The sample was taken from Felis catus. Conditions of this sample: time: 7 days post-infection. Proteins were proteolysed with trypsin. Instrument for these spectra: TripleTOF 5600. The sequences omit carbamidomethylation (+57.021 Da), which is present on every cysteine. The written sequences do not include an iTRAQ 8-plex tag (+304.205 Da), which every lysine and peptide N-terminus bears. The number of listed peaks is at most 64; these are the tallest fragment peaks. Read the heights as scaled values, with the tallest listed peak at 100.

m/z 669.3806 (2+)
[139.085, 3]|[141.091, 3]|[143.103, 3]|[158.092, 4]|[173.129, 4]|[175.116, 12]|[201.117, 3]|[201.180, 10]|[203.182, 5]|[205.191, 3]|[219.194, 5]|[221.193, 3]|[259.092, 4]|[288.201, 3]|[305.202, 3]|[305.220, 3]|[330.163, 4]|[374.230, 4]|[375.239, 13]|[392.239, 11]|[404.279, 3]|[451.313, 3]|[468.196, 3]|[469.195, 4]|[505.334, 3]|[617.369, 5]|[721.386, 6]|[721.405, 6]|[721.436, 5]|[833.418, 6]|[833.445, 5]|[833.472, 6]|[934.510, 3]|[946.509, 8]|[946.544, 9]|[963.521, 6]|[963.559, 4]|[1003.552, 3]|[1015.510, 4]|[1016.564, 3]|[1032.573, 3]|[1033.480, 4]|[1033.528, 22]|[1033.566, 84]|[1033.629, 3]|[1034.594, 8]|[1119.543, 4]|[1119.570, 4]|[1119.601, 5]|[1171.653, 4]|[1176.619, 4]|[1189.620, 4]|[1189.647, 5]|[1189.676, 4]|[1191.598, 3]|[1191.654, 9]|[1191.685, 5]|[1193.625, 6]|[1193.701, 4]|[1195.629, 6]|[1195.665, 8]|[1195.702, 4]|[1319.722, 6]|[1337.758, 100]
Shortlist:
1) SLSELESLR, 90%
Chemical formula: C50[13C]7H100N15[15N]O20
Theoretical neutral mass: 1336.7505 Da
Share of listed intensity explained: 35%
Bond coverage: 6 of 8
Protein match: Oxysterol-binding protein (OSBP, A0ABI8APW9)
Location: 239-247
Peak labels: 158.09 = y1-NH3; 175.12 = y1; 288.20 = y2; 375.24 = y3; 392.24 = b1; 505.33 = b2; 617.37 = y5; 721.41 = b4; 833.45 = y7; 946.51 = y8; 963.52 = b6; 1337.76 = precursor